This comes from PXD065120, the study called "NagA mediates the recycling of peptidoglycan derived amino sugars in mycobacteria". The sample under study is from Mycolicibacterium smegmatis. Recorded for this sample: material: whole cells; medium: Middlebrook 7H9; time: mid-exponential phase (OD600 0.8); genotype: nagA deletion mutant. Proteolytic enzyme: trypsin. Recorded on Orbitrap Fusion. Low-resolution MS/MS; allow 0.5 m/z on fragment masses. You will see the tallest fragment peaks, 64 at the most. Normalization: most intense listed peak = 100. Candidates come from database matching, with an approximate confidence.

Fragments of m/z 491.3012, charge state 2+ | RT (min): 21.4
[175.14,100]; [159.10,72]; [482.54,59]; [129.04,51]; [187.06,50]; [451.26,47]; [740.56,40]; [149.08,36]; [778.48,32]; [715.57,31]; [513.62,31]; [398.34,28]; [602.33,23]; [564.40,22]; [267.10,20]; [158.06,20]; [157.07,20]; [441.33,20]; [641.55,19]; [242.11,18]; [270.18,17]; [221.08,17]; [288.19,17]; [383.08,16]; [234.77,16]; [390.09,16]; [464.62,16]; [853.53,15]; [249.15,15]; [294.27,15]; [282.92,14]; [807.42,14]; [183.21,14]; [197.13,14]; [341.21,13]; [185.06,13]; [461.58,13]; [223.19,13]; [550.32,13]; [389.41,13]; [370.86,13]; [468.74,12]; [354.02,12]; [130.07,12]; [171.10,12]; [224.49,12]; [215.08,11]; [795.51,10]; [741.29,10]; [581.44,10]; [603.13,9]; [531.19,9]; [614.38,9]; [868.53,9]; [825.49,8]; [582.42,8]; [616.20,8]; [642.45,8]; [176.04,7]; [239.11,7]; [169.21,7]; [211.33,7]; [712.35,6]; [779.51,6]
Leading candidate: RIAAGAPAVR - 0.80 / SVTLIHRR - 0.10
Different peptides fit this precursor.
Precursor neutral mass: 980.588 Da
Fragment ions (best match):
m/z 129.04: a1
m/z 175.14: y1
m/z 270.18: b2
m/z 341.21: b3
m/z 482.54: precursor-18^2
m/z 513.62: y5
m/z 641.55: y7
m/z 642.45: y7 isotope
m/z 712.35: y8
m/z 807.42: b9
m/z 825.49: y9